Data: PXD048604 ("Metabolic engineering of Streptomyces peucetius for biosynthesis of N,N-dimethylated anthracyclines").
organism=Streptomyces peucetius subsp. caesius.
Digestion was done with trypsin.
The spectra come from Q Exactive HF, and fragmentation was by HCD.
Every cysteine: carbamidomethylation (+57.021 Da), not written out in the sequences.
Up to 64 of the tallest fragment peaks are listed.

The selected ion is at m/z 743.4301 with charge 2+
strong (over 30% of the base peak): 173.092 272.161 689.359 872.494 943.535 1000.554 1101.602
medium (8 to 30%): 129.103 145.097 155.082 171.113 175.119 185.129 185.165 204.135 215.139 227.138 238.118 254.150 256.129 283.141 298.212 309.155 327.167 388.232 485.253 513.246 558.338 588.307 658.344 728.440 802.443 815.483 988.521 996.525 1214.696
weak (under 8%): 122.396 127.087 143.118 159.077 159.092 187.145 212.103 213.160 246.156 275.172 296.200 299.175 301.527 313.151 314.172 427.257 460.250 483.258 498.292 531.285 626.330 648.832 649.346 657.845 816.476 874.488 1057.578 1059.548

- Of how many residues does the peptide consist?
  17 amino acid residues.

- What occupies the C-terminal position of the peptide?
  That is arginine (R).

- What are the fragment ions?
  y1 +R 175.119
y2 +A 246.156
y4 +AA 388.232
y6 +GL 558.338
y8 +GI 728.440
y9 +S 815.483
y10 +G 872.494
y11 +A 943.535
y12 +G 1000.554
y13 +T 1101.602
y14 +I 1214.696
b2 +TA 173.092
b3 +V 272.161
b2-H2O 155.082
b3-H2O 254.150
a2 145.097
int AV-CO 143.118
int TG 159.077
int AV 171.113
int LA 185.129
int VI-CO 185.165
int IT-CO 187.145
int VI 213.160
int IT 215.139

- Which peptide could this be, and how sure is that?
  TAVITGAGSGIGLAAAR
Reliability: strong
Not ruled out: nothing close

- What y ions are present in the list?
  y1, y2, y4, y6, y8, y9, y10, y11, y12, y13 and y14.

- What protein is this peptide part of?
  3-oxoacyl-ACP reductase (OGH68_06720, A0ABY6I2Y5), residues 14 to 30.

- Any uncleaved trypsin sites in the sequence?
  Missed cleavages: none.

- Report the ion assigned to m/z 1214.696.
  Peak m/z 1214.696 -> y14: the last 14 residues (ITGAGSGIGLAAAR), charge 1+.